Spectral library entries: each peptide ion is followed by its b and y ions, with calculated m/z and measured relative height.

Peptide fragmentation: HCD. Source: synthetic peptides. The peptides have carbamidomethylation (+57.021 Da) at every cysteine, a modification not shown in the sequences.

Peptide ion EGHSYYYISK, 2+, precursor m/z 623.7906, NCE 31
1117.531 0.01 "y9+"
1100.468 0.02 "b9+"
1060.510 0.02 "y8+"
1013.436 0.11 "b8+"
923.451 0.49 "y7+"
900.352 0.40 "b7+"
836.419 0.21 "y6+"
737.289 0.28 "b6+"
673.356 0.14 "y5+"
574.226 0.09 "b5+"
559.269 0.11 "y9++"
530.759 0.51 "y8++"
510.292 0.16 "y4+"
450.680 0.02 "b7++"
411.162 0.12 "b4+"
369.148 0.02 "b6++"
347.229 0.22 "y3+"
324.130 0.33 "b3+"
234.145 1.00 "y2+"
187.071 0.01 "b2+"
147.113 0.30 "y1+"

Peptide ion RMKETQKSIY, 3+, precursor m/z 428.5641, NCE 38
774.393 0.32 "b6+"
646.334 0.09 "b5+"
545.286 0.16 "b4+"
495.263 0.31 "b8++"
451.747 0.17 "b7++"
416.244 0.27 "b3+"
323.671 0.08 "b5++"
288.149 0.26 "b2+"
273.147 0.23 "b4++"
182.081 1.00 "y1+"

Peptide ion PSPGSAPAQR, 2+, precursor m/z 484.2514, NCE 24
870.443 0.03 "y9+"
783.411 0.22 "y8+"
686.358 0.04 "y7+"
629.337 0.02 "y6+"
542.305 0.01 "y5+"
497.235 0.01 "b6+"
471.267 0.06 "y4+"
435.725 0.11 "y9++"
426.198 0.01 "b5+"
392.209 1.00 "y8++"
185.092 0.12 "b2+"

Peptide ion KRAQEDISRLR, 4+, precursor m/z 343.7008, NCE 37
544.296 0.06 "y9++"
531.336 0.06 "y4+"
508.778 0.04 "y8++"
444.749 0.12 "y7++"
415.234 0.12 "y10+++"
380.227 0.35 "y6++"
356.240 0.11 "b3+"
322.714 1.00 "y5++"
288.203 0.25 "y2+"
266.172 0.26 "y4++"
222.656 0.03 "y3++"
178.624 0.08 "b3++"
175.119 0.71 "y1+"

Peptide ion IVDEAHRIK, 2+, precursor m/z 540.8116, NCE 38
967.532 0.25 "y8+"
868.464 1.00 "y7+"
821.426 0.03 "b7+"
753.437 0.35 "y6+"
624.394 0.28 "y5+"
553.357 0.21 "y4+"
484.270 0.22 "y8++"
457.229 0.02 "b4+"
434.735 0.15 "y7++"
416.298 0.11 "y3+"
411.217 0.03 "b7++"
377.222 0.06 "y6++"
328.187 0.09 "b3+"
312.701 0.05 "y5++"
277.182 0.02 "y4++"
260.197 0.03 "y2+"
213.160 0.13 "b2+"
147.113 0.05 "y1+"

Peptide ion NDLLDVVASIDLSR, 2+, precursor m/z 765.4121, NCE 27
1300.747 0.07 "y12+"
1187.663 0.50 "y11+"
1074.579 0.93 "y10+"
959.552 0.35 "y9+"
927.478 0.01 "b9+"
860.484 0.99 "y8+"
840.446 0.04 "b8+"
769.409 0.09 "b7+"
761.415 0.83 "y7+"
690.378 0.41 "y6+"
670.341 0.21 "b6+"
650.877 0.01 "y12++"
603.346 0.12 "y5+"
594.335 0.01 "y11++"
571.272 0.25 "b5+"
490.262 0.13 "y4+"
456.245 0.17 "b4+"
375.235 0.09 "y3+"
343.161 1.00 "b3+"
262.151 0.05 "y2+"
230.077 0.36 "b2+"
175.119 0.03 "y1+"